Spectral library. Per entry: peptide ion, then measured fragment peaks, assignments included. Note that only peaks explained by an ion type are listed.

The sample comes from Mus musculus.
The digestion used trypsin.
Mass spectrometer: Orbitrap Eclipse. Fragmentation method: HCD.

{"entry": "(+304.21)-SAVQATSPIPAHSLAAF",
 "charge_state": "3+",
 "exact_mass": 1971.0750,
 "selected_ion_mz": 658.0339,
 "peaks": {"110.071": [11, "immonium H"], "120.081": [12, "immonium F"], "166.086": [13, "y(1)"], "183.149": [14, "int. PI-CO"], "211.144": [5, "int. PI"], "225.098": [5, "int. HS"], "237.123": [5, "y(2)"], "305.215": [6, "cleaved tag"], "306.156": [11, "int. PAH"], "392.247": [9, "b(1)"], "393.188": [12, "int. PAHS"], "409.220": [5, "int. AHSL"], "435.289": [5, "a(2)"], "445.273": [5, "b(2)-H2O"], "463.284": [77, "b(2)"], "506.273": [12, "int. PAHSL"], "516.293": [4, "int. PIPAH"], "534.357": [12, "a(3)"], "562.352": [100, "b(3)"], "577.310": [23, "int. PAHSLA"], "603.325": [6, "int. PIPAHS"], "645.337": [9, "y(6)"], "662.416": [5, "a(4)"], "690.411": [51, "b(4)"], "761.448": [22, "b(5)"], "776.427": [5, "b(13)^2+"], "795.415": [5, "y(8)-H2O"], "813.426": [31, "y(8)"], "862.497": [8, "b(6)"], "931.517": [9, "b(7)-H2O"], "949.528": [7, "b(7)"], "1023.564": [14, "y(10)"], "1110.596": [5, "y(11)"], "1159.660": [6, "b(9)"]}}
Confidence: very high, 99%

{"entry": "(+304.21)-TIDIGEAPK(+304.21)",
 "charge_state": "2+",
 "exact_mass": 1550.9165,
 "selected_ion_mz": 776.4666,
 "peaks": {"141.103": [4, "int. AP-CO"], "169.098": [4, "int. AP"], "305.215": [17, "cleaved tag"], "378.269": [6, "a(1)"], "406.263": [23, "b(1)"], "451.320": [20, "y(1)"], "491.351": [4, "a(2)"], "501.337": [4, "b(2)-H2O"], "519.346": [17, "b(2)"], "548.373": [100, "y(2)"], "619.410": [23, "y(3)"], "634.374": [61, "b(3)"], "719.461": [6, "a(4)"], "747.458": [27, "b(4)"], "767.461": [9, "p-H2O^2+"], "804.478": [14, "b(5)"], "805.475": [34, "y(5)"], "905.527": [7, "a(6)"], "918.557": [19, "y(6)"], "933.521": [51, "b(6)"], "976.561": [8, "a(7)"], "1004.558": [50, "b(7)"], "1033.584": [18, "y(7)"], "1146.667": [12, "y(8)"]}}
Confidence: very high, 99%

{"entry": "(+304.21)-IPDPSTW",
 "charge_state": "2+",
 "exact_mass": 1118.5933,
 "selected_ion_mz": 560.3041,
 "peaks": {"157.097": [1, "int. PS-CO"], "159.092": [9, "immonium W"], "167.082": [9, "int. PS-H2O"], "185.092": [3, "int. PS"], "205.097": [23, "y(1)"], "213.087": [8, "int. PD"], "268.129": [6, "int. PST-H2O"], "286.140": [1, "int. PST"], "288.134": [7, "y(2)-H2O"], "305.215": [13, "cleaved tag"], "306.145": [18, "y(2)"], "390.304": [22, "a(1)"], "418.299": [100, "b(1)"], "490.230": [3, "y(4)"], "630.378": [100, "b(3)"], "727.431": [3, "b(4)"], "796.452": [14, "b(5)-H2O"], "814.462": [6, "b(5)"], "887.515": [2, "a(6)"], "897.499": [4, "b(6)-H2O"], "915.508": [2, "b(6)"]}}
Confidence: high, 95%